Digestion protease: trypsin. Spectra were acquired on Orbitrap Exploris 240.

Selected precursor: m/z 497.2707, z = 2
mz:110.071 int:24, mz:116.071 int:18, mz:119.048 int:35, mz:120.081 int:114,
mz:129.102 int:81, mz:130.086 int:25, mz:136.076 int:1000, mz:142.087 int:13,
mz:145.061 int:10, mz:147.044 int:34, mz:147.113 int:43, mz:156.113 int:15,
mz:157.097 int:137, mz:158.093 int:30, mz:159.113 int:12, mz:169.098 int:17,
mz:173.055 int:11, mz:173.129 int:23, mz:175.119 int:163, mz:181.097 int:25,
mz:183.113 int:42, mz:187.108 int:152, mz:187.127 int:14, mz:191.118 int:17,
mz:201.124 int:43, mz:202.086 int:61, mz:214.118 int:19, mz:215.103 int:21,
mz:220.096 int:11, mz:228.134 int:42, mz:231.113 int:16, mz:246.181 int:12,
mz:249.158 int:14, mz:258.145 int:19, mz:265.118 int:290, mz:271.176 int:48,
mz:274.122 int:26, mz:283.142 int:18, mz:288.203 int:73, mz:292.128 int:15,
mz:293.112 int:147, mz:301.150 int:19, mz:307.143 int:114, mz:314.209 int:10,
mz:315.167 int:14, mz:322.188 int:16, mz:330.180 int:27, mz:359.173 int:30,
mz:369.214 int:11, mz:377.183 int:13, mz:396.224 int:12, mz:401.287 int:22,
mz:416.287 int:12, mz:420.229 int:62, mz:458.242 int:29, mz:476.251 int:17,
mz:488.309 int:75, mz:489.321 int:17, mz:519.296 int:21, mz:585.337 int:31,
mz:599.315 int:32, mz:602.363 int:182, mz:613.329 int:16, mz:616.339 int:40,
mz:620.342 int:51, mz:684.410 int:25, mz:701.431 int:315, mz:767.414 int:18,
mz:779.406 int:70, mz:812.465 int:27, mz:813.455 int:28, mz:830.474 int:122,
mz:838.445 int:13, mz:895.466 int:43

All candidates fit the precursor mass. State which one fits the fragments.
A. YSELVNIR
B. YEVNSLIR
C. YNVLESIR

B

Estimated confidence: near certain, 99%
Peaks accounted for:
136.08,immonium Y
158.09,y1-NH3
173.13,SL-CO internal
175.12,y1
183.11,SL-H2O internal
201.12,SL internal
214.12,VN internal
265.12,a2
271.18,y2-NH3
283.14,VNS-H2O internal
288.20,y2
293.11,b2
301.15,VNS internal
314.21,SLI internal
315.17,NSL internal
401.29,y3
585.34,y5-NH3
602.36,y5
684.41,y6-NH3
701.43,y6
812.47,y7-H2O
830.47,y7
Probable second peptide in the scan: VGAFTVIC(+57.02)K (2+), giving y1 147.11, b2 157.10, b3 228.13, y2 307.14, y3 420.23, b5 476.25, y4 519.30, y5 620.34, y6 767.41, y7 838.45, y8 895.47